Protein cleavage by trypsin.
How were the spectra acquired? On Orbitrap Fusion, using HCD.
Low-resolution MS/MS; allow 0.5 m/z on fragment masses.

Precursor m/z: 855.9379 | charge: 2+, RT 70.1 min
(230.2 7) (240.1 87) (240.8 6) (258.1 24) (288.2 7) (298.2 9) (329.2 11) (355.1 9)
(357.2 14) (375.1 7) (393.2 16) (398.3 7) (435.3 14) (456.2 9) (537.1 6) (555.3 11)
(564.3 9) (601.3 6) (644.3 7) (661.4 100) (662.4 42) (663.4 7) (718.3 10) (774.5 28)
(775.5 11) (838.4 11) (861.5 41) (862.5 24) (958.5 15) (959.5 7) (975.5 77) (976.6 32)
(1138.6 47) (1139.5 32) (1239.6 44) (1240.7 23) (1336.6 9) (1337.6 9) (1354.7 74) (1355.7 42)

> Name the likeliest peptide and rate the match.
- GTVVDTYNSLPEFLR (confidence 99%)

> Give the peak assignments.
230.2 a3; 240.1 b3-H2O; 258.1 b3; 288.2 y2; 329.2 a4; 357.2 b4; 435.3 y3; 555.3 b6-H2O; 564.3 y4; 644.3 y5-NH3; 661.4 y5; 662.4 y5 isotope; 718.3 b7-H2O or y12-H2O++; 774.5 y6; 775.5 y6 isotope; 861.5 y7; 862.5 y7 isotope; 958.5 y8-NH3; 959.5 y8-NH3 isotope; 975.5 y8; 976.6 y8 isotope; 1138.6 y9; 1139.5 y9 isotope; 1239.6 y10; 1240.7 y10 isotope; 1336.6 y11-H2O; 1337.6 y11-NH3; 1354.7 y11; 1355.7 y11 isotope

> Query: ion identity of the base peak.
Identity of m/z 661.4: y5 - the last 5 residues (PEFLR), charge 1+.